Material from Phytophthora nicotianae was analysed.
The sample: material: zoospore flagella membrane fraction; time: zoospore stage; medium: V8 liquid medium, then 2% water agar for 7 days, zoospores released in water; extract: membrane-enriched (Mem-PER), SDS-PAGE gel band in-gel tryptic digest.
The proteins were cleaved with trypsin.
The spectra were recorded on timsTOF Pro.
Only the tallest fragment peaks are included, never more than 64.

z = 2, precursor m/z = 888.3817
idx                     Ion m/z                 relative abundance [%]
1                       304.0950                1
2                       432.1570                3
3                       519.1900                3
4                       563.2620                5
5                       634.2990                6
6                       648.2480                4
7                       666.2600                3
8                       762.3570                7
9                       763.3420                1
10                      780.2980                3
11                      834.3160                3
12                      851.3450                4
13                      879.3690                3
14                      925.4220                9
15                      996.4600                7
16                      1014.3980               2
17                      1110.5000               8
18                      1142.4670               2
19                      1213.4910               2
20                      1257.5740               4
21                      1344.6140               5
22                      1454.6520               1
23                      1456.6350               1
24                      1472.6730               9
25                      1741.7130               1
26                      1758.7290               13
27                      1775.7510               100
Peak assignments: y(4)+ at 563.2620, y(5)+ +A at 634.2990, y(6)+ +Q at 762.3570, y(7)+ +Y at 925.4220, y(8)+ +A at 996.4600, y(9)+ +N at 1110.5000, y(10)+ +F at 1257.5740, y(11)+ +S at 1344.6140, y(12)+ +Q at 1472.6730, b(2)+ +C(+71.04)E at 304.0950, b(3)+ +Q at 432.1570, b(4)+ +S at 519.1900, b(5)+ +F at 666.2600, b(6)+ +N at 780.2980, b(7)+ +A at 851.3450, b(8)+ +Y at 1014.3980, b(9)+ +Q at 1142.4670, b(10)+ +A at 1213.4910, y(12)-H2O+ at 1454.6520, b(5)-H2O+ at 648.2480, b(7)-NH3+ at 834.3160, precursor-H2O++ at 879.3690, precursor+ at 1775.7510
Proposed peptide: C(+71.04)EQSFNAYQAC(+57.02)LDR - medium